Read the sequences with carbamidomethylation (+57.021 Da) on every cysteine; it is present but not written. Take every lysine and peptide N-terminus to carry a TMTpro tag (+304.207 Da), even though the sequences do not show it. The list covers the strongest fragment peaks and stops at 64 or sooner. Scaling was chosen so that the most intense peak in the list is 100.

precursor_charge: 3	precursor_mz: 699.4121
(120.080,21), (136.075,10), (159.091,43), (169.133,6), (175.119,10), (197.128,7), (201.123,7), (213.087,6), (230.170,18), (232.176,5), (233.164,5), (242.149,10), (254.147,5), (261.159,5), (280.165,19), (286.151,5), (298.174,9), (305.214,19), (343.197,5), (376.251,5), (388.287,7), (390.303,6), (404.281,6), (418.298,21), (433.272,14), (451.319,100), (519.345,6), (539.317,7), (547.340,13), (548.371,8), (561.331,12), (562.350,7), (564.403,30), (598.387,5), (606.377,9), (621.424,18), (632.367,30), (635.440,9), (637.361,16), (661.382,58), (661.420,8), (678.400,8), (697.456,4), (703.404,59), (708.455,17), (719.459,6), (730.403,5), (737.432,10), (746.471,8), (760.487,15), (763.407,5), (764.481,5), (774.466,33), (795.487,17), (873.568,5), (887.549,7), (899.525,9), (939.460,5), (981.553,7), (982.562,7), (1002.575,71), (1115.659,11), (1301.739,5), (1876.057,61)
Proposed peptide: LENILDIWSSGLK (0.99)
Elemental formula: C84[13C]14H160N18[15N]4O27 | Theoretical neutral mass: 2095.2174 Da | Precursor mass error: -1.4 ppm | Bond coverage: 12 of 12 | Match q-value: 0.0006 | Source protein: Centrosomal protein POC5 (Poc5, Q9DBS8) | Taxon: Mus musculus | Measured neutral mass: 2095.214 Da | Order taken from the database: none
Peaks accounted for: y1 = 451.319 | y2 = 564.403 | y3 = 621.424 | y4 = 708.455 | y5 = 795.487 | b1 = 418.298 | b2 = 547.340 | b3 = 661.382 | b4 = 774.466 | b5 = 887.549 | b6 = 1002.575 | b7 = 1115.659 | b8 = 1301.739 | y7-NH3^2 = 539.317 | a1 = 390.303 | a2 = 519.345 | a4 = 746.471 | immonium W = 159.091 | cleaved tag = 305.214

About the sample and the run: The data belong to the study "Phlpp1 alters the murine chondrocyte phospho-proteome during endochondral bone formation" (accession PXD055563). The sample originates from Mus musculus. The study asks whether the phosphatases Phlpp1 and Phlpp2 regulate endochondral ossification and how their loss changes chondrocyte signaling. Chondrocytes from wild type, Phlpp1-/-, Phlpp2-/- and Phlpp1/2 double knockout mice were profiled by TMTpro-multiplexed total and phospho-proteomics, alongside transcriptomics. Sample conditions: material: chondrocytes; extract: total protein (unenriched); fraction: 10. Digested with trypsin. Instrument | Orbitrap Fusion Lumos.